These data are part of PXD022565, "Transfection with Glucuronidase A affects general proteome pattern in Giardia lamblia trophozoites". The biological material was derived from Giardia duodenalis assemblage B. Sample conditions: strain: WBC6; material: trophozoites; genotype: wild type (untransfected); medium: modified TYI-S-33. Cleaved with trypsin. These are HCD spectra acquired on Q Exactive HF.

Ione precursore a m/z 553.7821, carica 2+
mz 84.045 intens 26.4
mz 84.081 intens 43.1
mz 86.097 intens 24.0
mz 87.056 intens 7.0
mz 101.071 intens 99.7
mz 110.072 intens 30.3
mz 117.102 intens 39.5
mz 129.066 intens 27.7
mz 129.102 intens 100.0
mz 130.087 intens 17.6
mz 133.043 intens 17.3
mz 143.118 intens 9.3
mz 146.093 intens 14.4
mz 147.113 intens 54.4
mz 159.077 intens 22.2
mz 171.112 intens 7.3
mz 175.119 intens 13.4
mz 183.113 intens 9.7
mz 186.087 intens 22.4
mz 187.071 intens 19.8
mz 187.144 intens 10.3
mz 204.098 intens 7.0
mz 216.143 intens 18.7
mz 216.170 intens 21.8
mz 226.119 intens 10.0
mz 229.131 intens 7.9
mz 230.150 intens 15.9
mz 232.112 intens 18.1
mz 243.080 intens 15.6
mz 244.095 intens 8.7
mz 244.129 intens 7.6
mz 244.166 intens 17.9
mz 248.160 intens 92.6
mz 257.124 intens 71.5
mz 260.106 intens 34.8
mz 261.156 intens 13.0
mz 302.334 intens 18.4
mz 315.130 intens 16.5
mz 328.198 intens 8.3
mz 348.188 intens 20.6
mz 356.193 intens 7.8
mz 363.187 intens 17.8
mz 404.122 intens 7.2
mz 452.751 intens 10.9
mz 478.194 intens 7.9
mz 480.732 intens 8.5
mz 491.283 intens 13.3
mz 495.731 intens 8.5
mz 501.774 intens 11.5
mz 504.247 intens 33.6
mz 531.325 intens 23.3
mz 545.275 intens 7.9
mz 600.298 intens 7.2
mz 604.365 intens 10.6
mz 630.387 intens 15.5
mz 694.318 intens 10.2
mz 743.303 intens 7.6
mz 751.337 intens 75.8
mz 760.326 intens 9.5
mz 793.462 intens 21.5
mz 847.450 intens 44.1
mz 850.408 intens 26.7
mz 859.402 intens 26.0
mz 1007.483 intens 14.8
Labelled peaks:
147.113,y1
248.160,y2
363.187,y3
491.283,y4
604.365,y5
847.450,y7
1007.483,y8
504.247,y8^2
260.106,b2
859.402,b7
129.102,y1-H2O
130.087,y1-NH3
230.150,y2-H2O
495.731,y8-NH3^2
232.112,a2
404.122,int. C[Carbamidomethyl]NE
84.045,immonium E-H2O
84.081,immonium K-NH3
86.097,immonium L/I
87.056,immonium N
133.043,immonium C(cam)
Suggested sequence: VC[Carbamidomethyl]NELKDTK - 0.90
Modifications: carbamidomethylation on C2
Precursor mass error: +5.3 ppm
Intensity explained: 43%
Backbone bonds with an ion: 7 of 8
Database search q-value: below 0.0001
Neutral mass: 1105.550 Da
Looks chimeric with: DAQYVAANKK [z=2] - b2 187.071, b3 315.130, b4 478.194, y5 531.325, y7 793.462